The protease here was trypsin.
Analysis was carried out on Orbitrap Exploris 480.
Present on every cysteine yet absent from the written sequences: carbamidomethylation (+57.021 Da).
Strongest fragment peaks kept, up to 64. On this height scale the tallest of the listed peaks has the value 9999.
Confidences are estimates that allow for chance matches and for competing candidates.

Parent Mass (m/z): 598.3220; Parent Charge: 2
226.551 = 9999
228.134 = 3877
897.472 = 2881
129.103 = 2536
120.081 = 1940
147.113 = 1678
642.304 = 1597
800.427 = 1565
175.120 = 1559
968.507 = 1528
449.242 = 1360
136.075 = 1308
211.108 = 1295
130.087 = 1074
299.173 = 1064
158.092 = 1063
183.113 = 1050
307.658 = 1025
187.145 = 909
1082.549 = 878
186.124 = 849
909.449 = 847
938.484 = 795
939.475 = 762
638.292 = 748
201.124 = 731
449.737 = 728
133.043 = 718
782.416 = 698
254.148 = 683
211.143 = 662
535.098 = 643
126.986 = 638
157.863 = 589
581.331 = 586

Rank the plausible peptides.
INAPYETFIK - very high, 99%

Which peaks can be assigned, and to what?
120.081 F immonium | 129.103 y1-H2O | 130.087 y1-NH3 | 136.075 Y immonium | 147.113 y1 | 211.108 b2-NH3 | 228.134 b2 | 299.173 b3 | 449.242 y7^2 | 782.416 y6-H2O | 800.427 y6 | 897.472 y7 | 968.507 y8 | 1082.549 y9

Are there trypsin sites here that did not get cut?
No.

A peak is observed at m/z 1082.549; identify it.
Ion: y9. m/z: 1082.549. Corresponds to the last 9 residues (NAPYETFIK), charge 1+.

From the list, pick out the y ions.
y1, y6, y7, y8 and y9.

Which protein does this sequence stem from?
Phospholipase (FOMPIDRAFT_1039435, S8ER13, Fomitopsis schrenkii), residues 520 to 529 (other genes whose proteins hold it: 1).